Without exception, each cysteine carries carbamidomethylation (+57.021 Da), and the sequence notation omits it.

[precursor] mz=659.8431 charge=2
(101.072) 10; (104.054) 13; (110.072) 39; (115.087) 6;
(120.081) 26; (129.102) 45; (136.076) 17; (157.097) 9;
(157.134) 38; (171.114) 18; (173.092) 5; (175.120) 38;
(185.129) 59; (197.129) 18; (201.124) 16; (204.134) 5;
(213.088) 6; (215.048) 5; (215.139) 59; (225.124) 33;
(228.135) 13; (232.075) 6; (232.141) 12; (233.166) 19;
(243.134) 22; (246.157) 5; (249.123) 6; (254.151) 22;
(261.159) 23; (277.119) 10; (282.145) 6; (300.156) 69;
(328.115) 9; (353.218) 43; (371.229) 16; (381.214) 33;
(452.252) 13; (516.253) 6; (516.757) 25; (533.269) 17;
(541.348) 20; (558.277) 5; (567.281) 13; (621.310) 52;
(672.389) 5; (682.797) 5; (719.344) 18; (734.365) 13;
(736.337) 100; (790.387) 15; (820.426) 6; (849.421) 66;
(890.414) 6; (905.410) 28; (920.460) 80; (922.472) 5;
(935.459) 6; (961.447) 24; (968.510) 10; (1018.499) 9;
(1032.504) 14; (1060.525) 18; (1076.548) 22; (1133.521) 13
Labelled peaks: Imm-Q 101.072 | Imm-F 120.081 | int GV-CO 129.102 | int GV 157.097 | int LG 171.114 | y1 175.120 | a2 215.139 | b2-H2O 225.124 | int GVA 228.135 | b2 243.134 | b3-H2O 282.145 | b3 300.156 | b4-H2O 381.214 | b5-H2O 452.252 | y6 621.310 | y7 736.337 | y8 849.421 | y9 920.460 | b10-H2O 922.472 | y11 1076.548
Sequences that fit: {"ELGVALDGGQGFR": 0.99}
Elemental formula: C57H91N17O19
Monoisotopic mass: 1317.6677 Da
Precursor mass error: +3.0 ppm
Intensity explained: 52%
Cleavages seen: 7 of 12
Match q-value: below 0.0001
Organism: Paracoccus denitrificans
Likely co-fragmented peptide: LADIDAWSAEAR/2 at m/z 659.32, with b2 185.129 | y2 246.157 | y5 533.269 | y6 719.344 | y7 790.387 | y8 905.410 | y9 1018.499 | y10 1133.521

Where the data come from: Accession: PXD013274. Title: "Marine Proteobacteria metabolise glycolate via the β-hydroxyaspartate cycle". Source organism: Paracoccus denitrificans PD1222. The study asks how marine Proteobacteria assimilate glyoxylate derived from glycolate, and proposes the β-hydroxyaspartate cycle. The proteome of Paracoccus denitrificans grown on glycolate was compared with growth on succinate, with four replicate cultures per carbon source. Sample details: strain: PD1222; material: cells; time: mid-exponential phase; extract: SDS lysate, tryptic peptides (SP3). Proteins were subjected to digestion with trypsin. Instrument: Q Exactive.